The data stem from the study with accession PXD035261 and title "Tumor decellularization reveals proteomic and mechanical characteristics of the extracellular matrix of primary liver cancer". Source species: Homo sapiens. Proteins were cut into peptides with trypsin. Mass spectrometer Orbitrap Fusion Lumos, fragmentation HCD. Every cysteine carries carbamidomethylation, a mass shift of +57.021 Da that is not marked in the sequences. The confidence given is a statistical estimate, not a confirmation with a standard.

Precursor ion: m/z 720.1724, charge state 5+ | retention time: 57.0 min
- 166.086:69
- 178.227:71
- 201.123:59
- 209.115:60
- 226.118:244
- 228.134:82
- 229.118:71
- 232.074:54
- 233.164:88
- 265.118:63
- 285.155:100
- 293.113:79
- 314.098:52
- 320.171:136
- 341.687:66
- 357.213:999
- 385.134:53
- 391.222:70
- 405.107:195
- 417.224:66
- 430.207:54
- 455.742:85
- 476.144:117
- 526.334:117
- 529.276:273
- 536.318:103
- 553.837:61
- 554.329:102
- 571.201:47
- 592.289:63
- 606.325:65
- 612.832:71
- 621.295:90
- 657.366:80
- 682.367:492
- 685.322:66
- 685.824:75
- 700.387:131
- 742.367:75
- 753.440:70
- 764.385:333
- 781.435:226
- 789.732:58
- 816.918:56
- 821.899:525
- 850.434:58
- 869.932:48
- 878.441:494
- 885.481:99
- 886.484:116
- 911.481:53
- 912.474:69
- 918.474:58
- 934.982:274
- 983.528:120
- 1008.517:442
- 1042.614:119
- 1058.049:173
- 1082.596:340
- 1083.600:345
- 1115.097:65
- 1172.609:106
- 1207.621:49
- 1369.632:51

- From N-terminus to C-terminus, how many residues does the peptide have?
  It contains 33 residues.

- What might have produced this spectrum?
  RYPPPAVESDAADIVFLIDSSEGVRPDGFAHIR
Confidence in the match: good

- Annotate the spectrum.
  700.387 (y6) | 912.474 (y8) | 612.832 (y11^2) | 764.385 (y14^2) | 821.899 (y15^2) | 878.441 (y16^2) | 934.982 (y17^2) | 1008.517 (y18^2) | 1058.049 (y19^2) | 1207.621 (y22^2) | 320.171 (b2) | 417.224 (b3) | 209.115 (b3^2) | 682.367 (b6) | 341.687 (b6^2) | 781.435 (b7) | 391.222 (b7^2) | 455.742 (b8^2) | 592.289 (b11^2) | 1369.632 (b13) | 685.322 (b13^2) | 869.932 (y16-NH3^2) | 753.440 (a7) | 201.123 (int. VE-CO) | 229.118 (int. VE) | 685.824 (b13^2 M+1)

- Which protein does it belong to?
  Collagen alpha-3(VI) chain (COL6A3, P12111), residues 1424 to 1456.

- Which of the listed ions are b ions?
  b2, b3, b6, b7, b8, b11 and b13.